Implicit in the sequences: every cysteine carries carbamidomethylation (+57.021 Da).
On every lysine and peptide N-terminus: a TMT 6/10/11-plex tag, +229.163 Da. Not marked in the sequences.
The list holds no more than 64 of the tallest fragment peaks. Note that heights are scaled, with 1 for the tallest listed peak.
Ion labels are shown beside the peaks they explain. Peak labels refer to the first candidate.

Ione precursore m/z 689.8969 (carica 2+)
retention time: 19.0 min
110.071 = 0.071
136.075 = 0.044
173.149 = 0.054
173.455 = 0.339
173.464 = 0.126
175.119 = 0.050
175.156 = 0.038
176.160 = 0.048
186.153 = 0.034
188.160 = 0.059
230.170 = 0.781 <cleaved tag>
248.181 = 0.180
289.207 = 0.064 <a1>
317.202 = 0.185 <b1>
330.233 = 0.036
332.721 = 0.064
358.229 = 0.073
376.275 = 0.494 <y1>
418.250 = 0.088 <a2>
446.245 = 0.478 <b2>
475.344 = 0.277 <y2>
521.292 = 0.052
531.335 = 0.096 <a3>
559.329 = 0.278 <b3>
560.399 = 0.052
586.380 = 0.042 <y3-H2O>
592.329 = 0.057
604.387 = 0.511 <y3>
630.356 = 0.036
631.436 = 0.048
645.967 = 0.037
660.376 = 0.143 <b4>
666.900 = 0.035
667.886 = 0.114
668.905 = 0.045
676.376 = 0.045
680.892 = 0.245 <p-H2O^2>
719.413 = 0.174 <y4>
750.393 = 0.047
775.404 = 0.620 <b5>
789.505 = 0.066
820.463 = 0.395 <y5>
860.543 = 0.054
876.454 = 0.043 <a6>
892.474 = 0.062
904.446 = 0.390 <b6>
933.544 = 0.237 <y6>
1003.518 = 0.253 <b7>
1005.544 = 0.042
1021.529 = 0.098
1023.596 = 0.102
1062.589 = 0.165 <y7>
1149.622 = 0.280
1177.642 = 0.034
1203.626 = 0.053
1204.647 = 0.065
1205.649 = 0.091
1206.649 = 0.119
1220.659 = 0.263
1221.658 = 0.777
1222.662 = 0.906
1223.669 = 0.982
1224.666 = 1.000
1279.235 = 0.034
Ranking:
1. SEITDEVK (prob. 0.99)
Chemical formula: C54[13C]8H105N11[15N]2O21 | Theoretical neutral mass: 1377.7757 Da | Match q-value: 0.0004 | From protein: Cilia- and flagella-associated protein 206 (CFAP206, Q8IYR0) | Location: 605-612 | Taxon: Homo sapiens | Order not fixed by the main ion series: none

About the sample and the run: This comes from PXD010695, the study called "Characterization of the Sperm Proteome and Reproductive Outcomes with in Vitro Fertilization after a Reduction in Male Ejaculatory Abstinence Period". This sample is of Homo sapiens origin. Proteolysis was carried out with trypsin. Instrument and fragmentation method: Orbitrap Fusion, HCD.